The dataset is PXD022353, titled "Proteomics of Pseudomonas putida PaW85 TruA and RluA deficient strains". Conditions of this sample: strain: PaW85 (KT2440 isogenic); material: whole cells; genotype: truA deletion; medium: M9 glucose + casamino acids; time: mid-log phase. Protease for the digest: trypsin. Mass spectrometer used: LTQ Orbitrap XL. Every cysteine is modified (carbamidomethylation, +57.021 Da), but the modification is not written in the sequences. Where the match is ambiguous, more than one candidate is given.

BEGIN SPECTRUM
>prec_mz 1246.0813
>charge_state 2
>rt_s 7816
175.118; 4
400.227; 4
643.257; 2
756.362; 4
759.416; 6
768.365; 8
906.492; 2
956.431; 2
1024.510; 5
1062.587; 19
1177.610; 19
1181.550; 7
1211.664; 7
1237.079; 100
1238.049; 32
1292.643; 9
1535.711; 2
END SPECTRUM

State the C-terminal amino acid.
Arginine, i.e. R.

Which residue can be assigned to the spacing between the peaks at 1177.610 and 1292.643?
The difference is 115.033, which corresponds to aspartate (D), residue mass 115.027.

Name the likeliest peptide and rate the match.
EANEAQIAEGADDDRFPVYPQR (0.99)

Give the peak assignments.
- 175.118: y1
- 400.227: y3
- 759.416: y6
- 906.492: y7
- 1062.587: y8
- 1177.610: y9
- 1292.643: y10
- 1535.711: y13
- 768.365: y13(2+)
- 1024.510: y18(2+)
- 1181.550: y21(2+)
- 643.257: b6
- 756.362: b7
- 956.431: b9
- 1237.079: precursor-H2O(2+)